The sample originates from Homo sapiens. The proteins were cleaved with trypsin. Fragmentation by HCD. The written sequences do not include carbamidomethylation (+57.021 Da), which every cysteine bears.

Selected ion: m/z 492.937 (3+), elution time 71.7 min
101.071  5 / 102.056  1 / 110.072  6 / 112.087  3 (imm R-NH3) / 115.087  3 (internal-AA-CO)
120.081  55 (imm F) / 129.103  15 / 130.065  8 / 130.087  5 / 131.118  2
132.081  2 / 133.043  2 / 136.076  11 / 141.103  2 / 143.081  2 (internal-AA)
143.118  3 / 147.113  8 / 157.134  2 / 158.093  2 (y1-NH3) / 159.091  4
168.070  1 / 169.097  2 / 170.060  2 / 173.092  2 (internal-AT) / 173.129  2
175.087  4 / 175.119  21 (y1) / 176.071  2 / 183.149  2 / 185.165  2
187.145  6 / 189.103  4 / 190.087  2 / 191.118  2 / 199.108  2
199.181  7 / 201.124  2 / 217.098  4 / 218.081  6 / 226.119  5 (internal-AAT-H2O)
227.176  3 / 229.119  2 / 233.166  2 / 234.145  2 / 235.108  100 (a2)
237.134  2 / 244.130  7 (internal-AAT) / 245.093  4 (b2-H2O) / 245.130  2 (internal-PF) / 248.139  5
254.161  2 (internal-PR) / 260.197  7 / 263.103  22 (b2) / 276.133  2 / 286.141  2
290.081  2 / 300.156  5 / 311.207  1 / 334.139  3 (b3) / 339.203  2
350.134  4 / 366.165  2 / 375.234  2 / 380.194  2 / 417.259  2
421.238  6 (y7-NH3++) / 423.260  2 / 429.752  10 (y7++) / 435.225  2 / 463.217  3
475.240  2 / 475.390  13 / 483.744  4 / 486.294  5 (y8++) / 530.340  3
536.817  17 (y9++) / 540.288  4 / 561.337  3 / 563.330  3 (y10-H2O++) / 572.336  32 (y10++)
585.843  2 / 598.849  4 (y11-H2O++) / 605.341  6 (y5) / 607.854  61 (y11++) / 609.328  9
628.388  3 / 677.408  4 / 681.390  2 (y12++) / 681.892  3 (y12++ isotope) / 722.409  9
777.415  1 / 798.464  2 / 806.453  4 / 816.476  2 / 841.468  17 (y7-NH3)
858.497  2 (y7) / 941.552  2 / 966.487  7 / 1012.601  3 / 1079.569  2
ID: N(deam)FAATIPRPFSVR
Confidence: 99%
Runners-up: none close
Mods: deamidation on N1
Formula: C68H105N19O18
Calculated monoisotopic mass: 1475.7885 Da
Intensity explained: 61%
Bonds covered: 8 of 12
Precursor neutral mass: 1475.789 Da
Order taken from the database: P7-R8, P9-V12